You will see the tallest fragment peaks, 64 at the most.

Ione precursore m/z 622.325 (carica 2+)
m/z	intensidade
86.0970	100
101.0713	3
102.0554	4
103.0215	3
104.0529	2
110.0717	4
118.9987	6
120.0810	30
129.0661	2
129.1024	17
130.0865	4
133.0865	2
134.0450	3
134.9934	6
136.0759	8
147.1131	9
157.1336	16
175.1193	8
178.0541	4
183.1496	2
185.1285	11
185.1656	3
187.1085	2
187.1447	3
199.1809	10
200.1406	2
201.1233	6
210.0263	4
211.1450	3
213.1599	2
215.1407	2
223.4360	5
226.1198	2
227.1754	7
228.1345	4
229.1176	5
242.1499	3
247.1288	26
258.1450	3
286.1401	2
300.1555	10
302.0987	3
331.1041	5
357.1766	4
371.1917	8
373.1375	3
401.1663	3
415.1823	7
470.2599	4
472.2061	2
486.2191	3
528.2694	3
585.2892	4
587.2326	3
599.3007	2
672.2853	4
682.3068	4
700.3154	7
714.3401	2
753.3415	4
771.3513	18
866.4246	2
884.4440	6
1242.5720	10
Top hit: ALDAVDDAIILD
Reliability: 99%
Theoretical neutral mass: 1242.6343 Da | Explained intensity: 56% | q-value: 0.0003 | Protein's organism: Saccharomyces cerevisiae | Neutral mass: 1242.635 Da | Order taken from the database: A1-L2
Annotation:
mz,ion
86.0970,imm(L/I)
134.0450,y1
157.1336,a2
185.1285,b2
199.1809,int II-CO
227.1754,int II
229.1176,y2-H2O
247.1288,y2
286.1401,int DAV
300.1555,b3
302.0987,int DDA
371.1917,b4
401.1663,int DAVD
415.1823,int DDAI
470.2599,b5
585.2892,b6
682.3068,b7-H2O
700.3154,b7
753.3415,b8-H2O
771.3513,b8
866.4246,b9-H2O
884.4440,b9

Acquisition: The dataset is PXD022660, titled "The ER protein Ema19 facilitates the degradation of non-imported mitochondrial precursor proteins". Species in the dataset: Chlamydomonas reinhardtii and Saccharomyces cerevisiae. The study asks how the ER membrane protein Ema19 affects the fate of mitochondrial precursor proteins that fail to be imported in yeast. Conditions of this sample: material: cell lysate; medium: full medium with 2% glucose; extract: GFP-Trap co-immunoprecipitation, on-bead tryptic digest. Proteins were subjected to digestion with trypsin. Data acquired on Q Exactive HF. Where isotope peaks gave a fragment's charge, it was converted to its singly charged m/z.